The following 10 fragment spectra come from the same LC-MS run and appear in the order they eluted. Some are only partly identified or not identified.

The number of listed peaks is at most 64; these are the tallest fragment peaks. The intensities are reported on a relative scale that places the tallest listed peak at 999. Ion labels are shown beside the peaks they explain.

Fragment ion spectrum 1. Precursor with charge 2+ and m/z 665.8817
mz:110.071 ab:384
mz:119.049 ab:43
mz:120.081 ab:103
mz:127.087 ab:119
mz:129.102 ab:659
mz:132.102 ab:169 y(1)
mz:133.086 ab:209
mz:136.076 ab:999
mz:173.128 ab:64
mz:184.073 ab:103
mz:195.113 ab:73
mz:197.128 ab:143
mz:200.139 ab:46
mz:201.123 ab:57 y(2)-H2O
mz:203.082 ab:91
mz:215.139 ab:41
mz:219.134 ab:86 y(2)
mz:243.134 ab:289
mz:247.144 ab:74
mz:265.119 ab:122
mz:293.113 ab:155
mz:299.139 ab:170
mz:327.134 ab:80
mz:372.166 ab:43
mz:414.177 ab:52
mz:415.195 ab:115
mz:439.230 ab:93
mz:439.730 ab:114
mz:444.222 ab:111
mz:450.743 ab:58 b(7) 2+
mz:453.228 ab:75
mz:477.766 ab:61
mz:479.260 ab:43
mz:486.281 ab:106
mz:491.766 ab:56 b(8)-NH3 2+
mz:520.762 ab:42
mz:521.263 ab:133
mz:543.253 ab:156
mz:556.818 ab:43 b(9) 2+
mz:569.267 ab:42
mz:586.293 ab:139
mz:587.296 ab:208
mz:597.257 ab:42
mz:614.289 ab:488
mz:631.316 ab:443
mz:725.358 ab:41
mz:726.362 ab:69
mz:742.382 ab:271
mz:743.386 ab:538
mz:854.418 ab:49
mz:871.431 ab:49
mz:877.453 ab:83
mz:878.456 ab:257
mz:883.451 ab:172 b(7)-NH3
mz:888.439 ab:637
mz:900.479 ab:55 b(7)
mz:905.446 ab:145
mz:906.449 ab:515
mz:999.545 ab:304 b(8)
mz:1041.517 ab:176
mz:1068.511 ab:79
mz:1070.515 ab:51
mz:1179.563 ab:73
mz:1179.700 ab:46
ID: KEKKEEQVISL
Certainty: 80%
Measured neutral mass: 1329.749 Da
Probably co-isolated: REEQAKYYEL [z=2] - 415.195 -> b(3); 543.253 -> b(4); 614.289 -> b(5); 742.382 -> b(6); 905.446 -> b(7); 1068.511 -> b(8)

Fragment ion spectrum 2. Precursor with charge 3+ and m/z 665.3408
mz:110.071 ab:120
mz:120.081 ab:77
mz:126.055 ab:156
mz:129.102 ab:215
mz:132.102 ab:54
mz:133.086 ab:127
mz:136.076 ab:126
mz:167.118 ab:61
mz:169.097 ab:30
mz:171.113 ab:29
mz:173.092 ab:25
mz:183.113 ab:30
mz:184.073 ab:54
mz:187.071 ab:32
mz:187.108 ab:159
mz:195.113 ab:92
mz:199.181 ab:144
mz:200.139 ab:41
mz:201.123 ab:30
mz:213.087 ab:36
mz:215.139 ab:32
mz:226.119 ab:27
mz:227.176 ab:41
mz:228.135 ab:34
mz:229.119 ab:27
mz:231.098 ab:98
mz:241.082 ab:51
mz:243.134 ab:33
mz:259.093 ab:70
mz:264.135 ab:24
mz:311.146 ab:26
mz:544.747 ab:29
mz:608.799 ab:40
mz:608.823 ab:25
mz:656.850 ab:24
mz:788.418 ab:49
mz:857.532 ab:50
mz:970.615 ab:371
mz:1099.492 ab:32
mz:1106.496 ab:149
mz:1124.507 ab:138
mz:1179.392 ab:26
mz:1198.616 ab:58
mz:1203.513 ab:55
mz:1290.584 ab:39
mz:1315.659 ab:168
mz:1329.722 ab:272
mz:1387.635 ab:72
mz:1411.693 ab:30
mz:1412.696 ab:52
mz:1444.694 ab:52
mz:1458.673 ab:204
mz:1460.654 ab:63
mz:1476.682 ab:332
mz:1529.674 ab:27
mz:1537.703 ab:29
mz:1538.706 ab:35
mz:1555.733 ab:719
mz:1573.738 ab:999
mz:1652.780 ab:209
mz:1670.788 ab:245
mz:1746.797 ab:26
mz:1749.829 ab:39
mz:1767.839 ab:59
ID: unassigned
Measured neutral mass: 1993.001 Da

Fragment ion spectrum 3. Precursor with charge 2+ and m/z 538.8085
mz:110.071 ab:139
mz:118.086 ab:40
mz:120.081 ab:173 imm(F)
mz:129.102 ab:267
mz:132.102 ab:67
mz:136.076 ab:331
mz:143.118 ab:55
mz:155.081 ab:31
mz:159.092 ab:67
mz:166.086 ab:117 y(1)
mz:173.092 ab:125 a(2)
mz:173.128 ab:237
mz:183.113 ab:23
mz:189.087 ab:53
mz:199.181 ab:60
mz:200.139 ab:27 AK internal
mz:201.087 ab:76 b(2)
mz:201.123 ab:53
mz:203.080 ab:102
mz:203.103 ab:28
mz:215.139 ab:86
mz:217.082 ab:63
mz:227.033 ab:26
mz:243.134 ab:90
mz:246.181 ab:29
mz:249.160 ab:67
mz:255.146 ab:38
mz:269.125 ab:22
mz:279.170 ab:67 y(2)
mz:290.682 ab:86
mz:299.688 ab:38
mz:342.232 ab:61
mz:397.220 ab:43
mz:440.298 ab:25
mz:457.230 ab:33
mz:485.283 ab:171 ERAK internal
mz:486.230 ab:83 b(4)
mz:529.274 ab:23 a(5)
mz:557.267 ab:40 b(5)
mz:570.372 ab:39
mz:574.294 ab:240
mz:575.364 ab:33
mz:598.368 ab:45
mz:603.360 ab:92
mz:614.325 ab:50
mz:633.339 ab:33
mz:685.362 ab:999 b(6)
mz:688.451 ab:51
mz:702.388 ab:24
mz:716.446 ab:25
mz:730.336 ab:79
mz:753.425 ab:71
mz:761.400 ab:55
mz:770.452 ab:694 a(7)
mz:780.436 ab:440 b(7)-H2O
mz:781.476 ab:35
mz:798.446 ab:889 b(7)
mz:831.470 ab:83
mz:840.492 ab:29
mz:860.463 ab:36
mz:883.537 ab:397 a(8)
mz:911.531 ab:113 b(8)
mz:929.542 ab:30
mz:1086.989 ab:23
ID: AEERAKIIF
Certainty: 95%
Intensity explained: 57% | Organism: Homo sapiens | Measured neutral mass: 1075.602 Da

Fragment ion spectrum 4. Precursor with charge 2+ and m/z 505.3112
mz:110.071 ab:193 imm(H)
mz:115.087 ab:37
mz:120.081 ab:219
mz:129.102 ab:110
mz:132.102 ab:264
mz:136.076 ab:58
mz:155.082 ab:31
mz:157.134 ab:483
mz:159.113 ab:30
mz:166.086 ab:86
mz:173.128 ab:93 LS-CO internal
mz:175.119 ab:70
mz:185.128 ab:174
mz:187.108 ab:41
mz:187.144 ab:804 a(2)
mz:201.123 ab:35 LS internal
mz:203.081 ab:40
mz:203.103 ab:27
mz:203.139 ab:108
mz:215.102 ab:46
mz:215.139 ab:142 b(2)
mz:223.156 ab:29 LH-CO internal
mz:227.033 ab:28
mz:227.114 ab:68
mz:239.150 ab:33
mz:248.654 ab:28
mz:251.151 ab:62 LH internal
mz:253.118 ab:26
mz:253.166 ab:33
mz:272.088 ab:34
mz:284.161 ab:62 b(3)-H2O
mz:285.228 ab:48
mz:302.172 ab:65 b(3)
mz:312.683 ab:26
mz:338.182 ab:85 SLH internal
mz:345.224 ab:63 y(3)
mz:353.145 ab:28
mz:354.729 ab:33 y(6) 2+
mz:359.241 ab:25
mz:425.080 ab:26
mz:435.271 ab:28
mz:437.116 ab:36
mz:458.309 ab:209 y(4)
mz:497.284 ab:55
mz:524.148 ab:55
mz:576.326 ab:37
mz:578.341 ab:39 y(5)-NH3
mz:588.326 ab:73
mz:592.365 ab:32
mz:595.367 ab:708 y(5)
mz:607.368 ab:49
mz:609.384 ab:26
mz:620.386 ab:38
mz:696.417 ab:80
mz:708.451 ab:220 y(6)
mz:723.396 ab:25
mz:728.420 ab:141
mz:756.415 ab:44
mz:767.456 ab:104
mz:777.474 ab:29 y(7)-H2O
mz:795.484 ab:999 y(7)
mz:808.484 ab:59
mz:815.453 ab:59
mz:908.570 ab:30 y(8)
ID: TLSLHIRAV
Certainty: 95%
Intensity explained: 55% | Organism: Homo sapiens | Measured neutral mass: 1008.608 Da

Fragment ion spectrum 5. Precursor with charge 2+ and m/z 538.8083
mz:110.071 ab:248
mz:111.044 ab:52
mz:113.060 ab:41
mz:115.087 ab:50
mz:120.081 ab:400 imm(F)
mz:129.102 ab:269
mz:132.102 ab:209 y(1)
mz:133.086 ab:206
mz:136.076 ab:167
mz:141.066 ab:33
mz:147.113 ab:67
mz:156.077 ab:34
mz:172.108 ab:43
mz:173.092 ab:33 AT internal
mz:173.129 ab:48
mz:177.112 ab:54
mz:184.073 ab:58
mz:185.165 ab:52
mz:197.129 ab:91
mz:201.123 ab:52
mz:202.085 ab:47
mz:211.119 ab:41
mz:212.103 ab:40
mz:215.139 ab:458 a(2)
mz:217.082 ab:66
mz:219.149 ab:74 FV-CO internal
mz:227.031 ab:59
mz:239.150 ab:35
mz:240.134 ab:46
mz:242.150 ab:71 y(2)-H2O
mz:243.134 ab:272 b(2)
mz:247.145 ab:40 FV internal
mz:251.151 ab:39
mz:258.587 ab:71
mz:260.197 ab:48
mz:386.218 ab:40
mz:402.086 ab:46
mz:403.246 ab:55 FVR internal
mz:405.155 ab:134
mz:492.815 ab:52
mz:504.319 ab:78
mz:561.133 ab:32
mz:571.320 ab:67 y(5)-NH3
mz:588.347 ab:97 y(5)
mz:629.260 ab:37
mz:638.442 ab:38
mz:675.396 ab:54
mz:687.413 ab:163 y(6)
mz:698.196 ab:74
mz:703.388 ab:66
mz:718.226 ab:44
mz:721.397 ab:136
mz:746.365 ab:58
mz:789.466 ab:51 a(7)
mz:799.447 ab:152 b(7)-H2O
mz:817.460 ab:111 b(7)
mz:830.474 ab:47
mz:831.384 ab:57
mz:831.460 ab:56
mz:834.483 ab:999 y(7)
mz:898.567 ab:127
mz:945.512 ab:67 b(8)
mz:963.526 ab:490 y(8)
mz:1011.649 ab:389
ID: IEFVRATQL
Certainty: 98%
Intensity explained: 51% | Organism: Homo sapiens | Measured neutral mass: 1075.602 Da

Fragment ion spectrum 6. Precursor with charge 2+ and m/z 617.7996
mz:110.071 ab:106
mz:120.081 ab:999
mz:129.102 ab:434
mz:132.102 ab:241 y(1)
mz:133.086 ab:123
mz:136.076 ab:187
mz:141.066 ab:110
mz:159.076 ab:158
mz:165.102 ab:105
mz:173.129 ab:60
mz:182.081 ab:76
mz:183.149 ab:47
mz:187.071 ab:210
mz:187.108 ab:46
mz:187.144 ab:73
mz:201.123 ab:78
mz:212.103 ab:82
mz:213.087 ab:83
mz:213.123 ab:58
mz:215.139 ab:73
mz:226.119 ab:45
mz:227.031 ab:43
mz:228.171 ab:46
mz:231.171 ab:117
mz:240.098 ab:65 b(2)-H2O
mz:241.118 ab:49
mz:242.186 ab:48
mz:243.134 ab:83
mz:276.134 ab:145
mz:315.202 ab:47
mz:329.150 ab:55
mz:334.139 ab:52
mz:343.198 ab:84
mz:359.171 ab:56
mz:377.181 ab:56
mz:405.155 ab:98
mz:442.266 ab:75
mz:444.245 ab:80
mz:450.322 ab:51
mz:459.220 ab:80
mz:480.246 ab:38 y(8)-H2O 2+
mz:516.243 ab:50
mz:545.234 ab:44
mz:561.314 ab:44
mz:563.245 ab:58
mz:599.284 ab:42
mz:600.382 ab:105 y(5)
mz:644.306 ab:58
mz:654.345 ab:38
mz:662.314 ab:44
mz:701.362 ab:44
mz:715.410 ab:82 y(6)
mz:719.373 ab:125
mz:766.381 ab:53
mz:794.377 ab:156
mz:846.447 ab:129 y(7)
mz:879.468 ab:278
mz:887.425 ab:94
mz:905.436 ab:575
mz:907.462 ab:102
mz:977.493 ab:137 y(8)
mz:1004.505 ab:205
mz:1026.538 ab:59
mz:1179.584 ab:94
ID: QEMMDAQLRL
Certainty: 90%
Intensity explained: 11% | Organism: Homo sapiens | Measured neutral mass: 1233.585 Da

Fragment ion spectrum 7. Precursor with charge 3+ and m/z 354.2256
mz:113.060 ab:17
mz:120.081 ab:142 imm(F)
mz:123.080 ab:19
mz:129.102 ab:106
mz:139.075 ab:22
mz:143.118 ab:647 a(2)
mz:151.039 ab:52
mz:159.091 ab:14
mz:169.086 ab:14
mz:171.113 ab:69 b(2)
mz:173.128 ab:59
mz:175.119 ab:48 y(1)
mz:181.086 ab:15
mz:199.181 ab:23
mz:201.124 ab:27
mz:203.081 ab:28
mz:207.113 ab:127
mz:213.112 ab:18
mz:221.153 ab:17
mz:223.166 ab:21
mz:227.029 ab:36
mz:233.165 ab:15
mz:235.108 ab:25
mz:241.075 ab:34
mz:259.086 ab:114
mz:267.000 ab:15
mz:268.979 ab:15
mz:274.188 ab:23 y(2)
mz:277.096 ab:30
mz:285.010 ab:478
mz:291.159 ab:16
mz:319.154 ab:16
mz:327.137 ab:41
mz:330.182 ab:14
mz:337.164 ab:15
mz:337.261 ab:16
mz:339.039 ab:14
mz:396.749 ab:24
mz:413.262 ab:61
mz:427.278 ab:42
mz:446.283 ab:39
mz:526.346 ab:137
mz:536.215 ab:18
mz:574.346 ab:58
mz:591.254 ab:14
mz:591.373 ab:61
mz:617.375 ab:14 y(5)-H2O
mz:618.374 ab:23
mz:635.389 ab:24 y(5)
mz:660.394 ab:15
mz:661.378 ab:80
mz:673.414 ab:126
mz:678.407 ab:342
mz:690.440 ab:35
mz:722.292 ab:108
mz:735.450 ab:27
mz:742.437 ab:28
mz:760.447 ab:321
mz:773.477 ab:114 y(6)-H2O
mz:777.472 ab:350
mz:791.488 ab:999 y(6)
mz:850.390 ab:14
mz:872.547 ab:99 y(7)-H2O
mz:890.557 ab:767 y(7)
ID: GLVRITFVR
Certainty: 40%
Also possible: TVVAVFRIR (prob. 30%)
The evidence is split between these peptides.
Measured neutral mass: 1059.655 Da

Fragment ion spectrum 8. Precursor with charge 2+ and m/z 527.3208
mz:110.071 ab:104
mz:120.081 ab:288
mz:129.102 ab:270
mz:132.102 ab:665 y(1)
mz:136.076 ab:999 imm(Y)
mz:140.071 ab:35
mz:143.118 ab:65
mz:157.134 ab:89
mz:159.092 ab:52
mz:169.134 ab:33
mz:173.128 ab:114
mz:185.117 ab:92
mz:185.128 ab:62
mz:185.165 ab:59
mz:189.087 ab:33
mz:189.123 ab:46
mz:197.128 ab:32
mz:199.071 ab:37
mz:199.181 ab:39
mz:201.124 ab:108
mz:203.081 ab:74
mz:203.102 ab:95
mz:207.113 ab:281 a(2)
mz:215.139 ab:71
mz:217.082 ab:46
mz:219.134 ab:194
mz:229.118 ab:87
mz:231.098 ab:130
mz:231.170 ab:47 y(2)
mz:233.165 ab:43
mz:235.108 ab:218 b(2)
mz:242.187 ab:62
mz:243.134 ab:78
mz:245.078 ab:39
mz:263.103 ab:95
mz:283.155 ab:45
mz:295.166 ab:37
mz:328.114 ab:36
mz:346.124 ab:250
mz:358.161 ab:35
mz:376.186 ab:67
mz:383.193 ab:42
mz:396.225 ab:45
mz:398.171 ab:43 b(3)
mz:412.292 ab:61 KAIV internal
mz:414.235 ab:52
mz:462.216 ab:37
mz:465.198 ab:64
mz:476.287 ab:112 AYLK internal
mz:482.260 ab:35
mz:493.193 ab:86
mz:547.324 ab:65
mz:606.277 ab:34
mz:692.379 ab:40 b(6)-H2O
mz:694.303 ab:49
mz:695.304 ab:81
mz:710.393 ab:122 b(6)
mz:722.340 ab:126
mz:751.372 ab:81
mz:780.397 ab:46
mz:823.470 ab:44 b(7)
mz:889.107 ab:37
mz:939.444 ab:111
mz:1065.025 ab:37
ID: YAYLKAIVL
Certainty: 75%
Measured neutral mass: 1052.627 Da

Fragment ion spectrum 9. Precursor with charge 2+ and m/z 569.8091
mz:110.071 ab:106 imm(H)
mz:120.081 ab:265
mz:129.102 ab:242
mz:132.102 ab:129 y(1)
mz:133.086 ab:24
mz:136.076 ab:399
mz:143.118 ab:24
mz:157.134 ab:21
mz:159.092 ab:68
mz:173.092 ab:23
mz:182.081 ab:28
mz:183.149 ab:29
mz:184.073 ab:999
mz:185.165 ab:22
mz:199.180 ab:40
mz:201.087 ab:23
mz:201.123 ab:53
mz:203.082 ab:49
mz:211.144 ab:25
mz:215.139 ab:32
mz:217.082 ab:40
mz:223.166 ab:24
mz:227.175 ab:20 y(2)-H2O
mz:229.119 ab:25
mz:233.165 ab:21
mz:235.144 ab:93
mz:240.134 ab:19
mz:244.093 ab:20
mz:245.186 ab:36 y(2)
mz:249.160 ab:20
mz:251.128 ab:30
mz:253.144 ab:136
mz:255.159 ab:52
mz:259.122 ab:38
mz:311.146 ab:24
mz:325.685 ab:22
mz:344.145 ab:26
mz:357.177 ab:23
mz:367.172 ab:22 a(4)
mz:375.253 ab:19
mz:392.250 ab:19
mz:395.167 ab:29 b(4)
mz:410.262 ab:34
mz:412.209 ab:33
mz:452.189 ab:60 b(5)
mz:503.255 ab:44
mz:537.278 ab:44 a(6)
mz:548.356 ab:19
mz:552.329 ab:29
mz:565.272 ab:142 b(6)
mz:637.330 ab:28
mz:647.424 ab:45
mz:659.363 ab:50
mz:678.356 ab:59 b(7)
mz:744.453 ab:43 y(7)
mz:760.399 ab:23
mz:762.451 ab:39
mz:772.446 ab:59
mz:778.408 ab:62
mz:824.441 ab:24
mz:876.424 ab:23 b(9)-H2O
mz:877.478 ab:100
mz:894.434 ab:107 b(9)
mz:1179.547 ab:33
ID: GEAHGLITDLL
Certainty: 98%
Intensity explained: 18% | Organism: Homo sapiens | Measured neutral mass: 1137.604 Da

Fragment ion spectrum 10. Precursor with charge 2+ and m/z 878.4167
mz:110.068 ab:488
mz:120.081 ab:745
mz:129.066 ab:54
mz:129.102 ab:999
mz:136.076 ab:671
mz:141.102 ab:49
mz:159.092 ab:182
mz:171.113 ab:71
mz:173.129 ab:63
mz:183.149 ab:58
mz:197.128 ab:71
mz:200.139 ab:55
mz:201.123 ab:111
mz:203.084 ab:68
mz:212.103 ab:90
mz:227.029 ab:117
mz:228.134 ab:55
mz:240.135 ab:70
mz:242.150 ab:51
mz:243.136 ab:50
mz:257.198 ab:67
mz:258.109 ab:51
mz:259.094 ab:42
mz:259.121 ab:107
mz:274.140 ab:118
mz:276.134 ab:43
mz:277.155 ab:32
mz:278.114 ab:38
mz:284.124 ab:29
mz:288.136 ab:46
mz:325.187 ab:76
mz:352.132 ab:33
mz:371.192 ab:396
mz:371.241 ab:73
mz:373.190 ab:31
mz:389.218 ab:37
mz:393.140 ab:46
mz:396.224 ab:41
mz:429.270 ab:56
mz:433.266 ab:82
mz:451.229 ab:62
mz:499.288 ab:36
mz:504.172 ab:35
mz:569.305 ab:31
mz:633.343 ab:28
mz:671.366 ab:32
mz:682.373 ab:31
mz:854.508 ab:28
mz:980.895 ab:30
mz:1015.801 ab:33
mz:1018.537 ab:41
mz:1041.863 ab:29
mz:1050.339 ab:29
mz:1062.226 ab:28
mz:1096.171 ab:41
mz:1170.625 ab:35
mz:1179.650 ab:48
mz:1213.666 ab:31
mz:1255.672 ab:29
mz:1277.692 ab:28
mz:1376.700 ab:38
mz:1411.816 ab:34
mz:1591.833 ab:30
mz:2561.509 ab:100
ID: unidentified
Measured neutral mass: 1754.819 Da

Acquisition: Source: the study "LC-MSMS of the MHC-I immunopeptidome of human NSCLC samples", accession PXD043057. The sample was sourced from Homo sapiens. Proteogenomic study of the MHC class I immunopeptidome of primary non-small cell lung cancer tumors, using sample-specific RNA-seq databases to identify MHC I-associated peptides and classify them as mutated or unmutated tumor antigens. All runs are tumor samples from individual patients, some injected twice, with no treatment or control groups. Sample conditions: material: lung tumor tissue; clinical group: non-small cell lung carcinoma; extract: MHC class I immunoprecipitation (W6/32), eluted peptides. Take into account that no protease digestion was applied to these peptides. Acquired on orbitrap.